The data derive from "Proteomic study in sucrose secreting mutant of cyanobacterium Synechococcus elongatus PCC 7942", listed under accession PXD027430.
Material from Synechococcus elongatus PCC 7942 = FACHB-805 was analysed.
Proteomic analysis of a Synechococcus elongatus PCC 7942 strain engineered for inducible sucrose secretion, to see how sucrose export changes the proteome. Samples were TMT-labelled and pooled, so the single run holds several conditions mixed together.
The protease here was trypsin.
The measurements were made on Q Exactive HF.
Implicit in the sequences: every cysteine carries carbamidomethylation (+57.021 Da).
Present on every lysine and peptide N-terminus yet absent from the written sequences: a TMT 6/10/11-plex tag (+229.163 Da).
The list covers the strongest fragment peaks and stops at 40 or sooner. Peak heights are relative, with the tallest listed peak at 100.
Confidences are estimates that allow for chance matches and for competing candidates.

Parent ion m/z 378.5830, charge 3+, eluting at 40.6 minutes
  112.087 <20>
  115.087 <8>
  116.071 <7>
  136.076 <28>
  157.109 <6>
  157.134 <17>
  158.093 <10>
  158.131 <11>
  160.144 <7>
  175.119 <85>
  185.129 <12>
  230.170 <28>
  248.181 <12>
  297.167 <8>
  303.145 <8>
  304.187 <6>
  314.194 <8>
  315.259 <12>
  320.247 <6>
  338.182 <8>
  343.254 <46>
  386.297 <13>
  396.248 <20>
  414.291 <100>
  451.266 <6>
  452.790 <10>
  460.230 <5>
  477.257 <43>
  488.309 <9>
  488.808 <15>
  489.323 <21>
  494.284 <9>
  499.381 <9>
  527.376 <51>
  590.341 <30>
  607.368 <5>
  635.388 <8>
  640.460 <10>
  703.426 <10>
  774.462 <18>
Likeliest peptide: LALLYRR, probable, 95%
Modified residues: only the fixed ones; Formula: C50[13C]4H93N14[15N]O11; Mass error: -1.0 ppm; Backbone bonds with an ion: 5 of 6; Measured neutral mass: 1132.727 Da
What each peak is:
  175.119 y1
  494.284 y3
  607.368 y4
  304.187 y4^2
  396.248 y6^2
  343.254 b1
  414.291 b2
  527.376 b3
  640.460 b4
  157.109 y1-H2O
  158.093 y1-NH3
  314.194 y2-NH3
  477.257 y3-NH3
  590.341 y4-NH3
  703.426 y5-NH3
  774.462 y6-NH3
  315.259 a1
  386.297 a2
  499.381 a3
  157.134 int(AL-CO)
  185.129 int(AL)
  112.087 imm(R-NH3)
  136.076 imm(Y)
  230.170 whole tag